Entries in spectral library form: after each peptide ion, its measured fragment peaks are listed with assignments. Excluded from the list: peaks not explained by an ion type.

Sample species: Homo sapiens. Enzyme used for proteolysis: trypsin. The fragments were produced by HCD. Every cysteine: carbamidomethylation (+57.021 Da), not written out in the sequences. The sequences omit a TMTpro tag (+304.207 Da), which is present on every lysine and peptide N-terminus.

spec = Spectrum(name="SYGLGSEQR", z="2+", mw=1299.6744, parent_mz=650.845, peakList={112.087: (14, "immonium R-NH3"), 157.109: (9, "y1-H2O"), 158.092: (20, "y1-NH3"), 175.119: (89, "y1"), 286.150: (15, "y2-NH3"), 303.177: (100, "y2"), 305.214: (18, "intact tag"), 392.248: (16, "b1"), 555.311: (13, "b2"), 576.276: (24, "y5"), 612.329: (23, "b3"), 725.413: (14, "b4"), 746.382: (17, "y7"), 782.436: (20, "b5"), 909.434: (24, "y8"), 998.508: (23, "b7")})
Confidence: very strong, 99%